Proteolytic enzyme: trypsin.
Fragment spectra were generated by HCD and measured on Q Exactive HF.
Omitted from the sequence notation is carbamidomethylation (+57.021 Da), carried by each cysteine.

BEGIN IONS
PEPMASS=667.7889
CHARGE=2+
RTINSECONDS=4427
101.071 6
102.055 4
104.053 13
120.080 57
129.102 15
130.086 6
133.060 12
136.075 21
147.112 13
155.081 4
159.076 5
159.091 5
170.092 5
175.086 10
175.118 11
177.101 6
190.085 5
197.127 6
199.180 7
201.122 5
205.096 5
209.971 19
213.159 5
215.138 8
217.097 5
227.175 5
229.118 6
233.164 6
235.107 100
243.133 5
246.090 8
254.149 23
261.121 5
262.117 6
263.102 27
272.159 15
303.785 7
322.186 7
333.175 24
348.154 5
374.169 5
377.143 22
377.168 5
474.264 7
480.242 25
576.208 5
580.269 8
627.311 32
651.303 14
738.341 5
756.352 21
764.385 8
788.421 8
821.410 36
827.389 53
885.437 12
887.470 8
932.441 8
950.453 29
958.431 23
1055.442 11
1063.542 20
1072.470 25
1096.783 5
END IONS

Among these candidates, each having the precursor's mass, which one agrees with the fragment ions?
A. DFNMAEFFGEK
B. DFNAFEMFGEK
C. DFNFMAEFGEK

A.

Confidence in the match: secure
Assigned peaks: a2 at 235.107; imm F at 120.080; y7 at 827.389; y5 at 627.311; b2 at 263.102; y9 at 1072.470; y4 at 480.242; y3 at 333.175; y8 at 958.431; b3 at 377.143; y6 at 756.352; y1-H2O at 129.102; imm M at 104.053; y1 at 147.112; y9-NH3 at 1055.442; int. NM at 246.090; y1-NH3 at 130.086; int. FG-CO at 177.101; int. FN at 262.117; y6-H2O at 738.341; int. AEF at 348.154; int. FG at 205.096; imm E at 102.055